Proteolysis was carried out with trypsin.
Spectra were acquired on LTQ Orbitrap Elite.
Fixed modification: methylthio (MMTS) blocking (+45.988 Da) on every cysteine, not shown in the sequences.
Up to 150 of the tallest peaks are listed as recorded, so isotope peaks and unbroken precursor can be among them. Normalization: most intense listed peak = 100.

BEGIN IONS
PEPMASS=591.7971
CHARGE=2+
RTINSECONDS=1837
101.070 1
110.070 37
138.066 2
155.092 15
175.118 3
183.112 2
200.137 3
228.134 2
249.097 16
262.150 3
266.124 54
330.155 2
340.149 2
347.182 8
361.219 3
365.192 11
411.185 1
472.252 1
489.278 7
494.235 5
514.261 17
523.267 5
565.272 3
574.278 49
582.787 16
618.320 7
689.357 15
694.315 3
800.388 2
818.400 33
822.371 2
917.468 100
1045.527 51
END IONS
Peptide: HQVEAEQVSR
Match probability: 99%
Other contenders: none close
Modifications: none
Molecular formula: C48H79N17O18
Cleavages seen: 9 of 9
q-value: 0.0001
Order not fixed by the main ion series: none
Annotation: 175.12 is y1; 262.15 is y2; 361.22 is y3; 489.28 is y4; 618.32 is y5; 689.36 is y6; 818.40 is y7; 917.47 is y8; 1045.53 is y9; 523.27 is y9++; 266.12 is b2; 365.19 is b3; 494.24 is b4; 565.27 is b5; 694.32 is b6; 822.37 is b7; 472.25 is y4-NH3; 800.39 is y7-H2O; 514.26 is y9-H2O++; 249.10 is b2-NH3; 347.18 is b3-H2O; 582.79 is precursor-H2O++; 200.14 is internal QV-CO; 228.13 is internal QV; 101.07 is immonium Q; 110.07 is immonium H